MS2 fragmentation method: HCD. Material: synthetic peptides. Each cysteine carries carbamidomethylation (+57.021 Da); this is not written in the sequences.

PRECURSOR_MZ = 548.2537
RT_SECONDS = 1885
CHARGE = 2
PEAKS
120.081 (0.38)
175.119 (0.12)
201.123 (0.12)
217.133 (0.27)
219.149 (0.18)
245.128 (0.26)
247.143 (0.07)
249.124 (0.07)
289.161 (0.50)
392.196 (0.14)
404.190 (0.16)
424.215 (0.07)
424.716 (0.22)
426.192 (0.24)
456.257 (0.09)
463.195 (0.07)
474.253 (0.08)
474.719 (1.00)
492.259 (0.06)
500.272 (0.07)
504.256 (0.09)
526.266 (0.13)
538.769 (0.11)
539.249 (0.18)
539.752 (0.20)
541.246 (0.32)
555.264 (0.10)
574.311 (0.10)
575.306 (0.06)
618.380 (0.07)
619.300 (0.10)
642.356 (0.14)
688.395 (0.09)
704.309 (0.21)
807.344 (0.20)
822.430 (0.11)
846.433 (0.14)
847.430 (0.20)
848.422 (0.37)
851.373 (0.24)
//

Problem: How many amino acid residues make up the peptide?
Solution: Peptide length = 8 residues.

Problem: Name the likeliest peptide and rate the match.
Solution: FPFYHDNR
Posterior probability: 0.99

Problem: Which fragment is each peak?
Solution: {"474.719": "y7²⁺", "289.161": "y2", "120.081": "imm(F)", "541.246": "y4", "217.133": "a2", "245.128": "b2", "851.373": "y6", "426.192": "y6²⁺", "704.309": "y5", "539.752": "precursor-H2O²⁺ isotope", "807.344": "b6", "539.249": "precursor-H2O²⁺", "404.190": "y3", "392.196": "b3", "175.119": "y1", "555.264": "b4"}

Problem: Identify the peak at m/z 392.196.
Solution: The signal at m/z 392.196 is annotated b3: the first 3 residues (FPF), charge 1+.

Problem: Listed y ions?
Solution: y1, y2, y3, y4, y5, y6 and y7.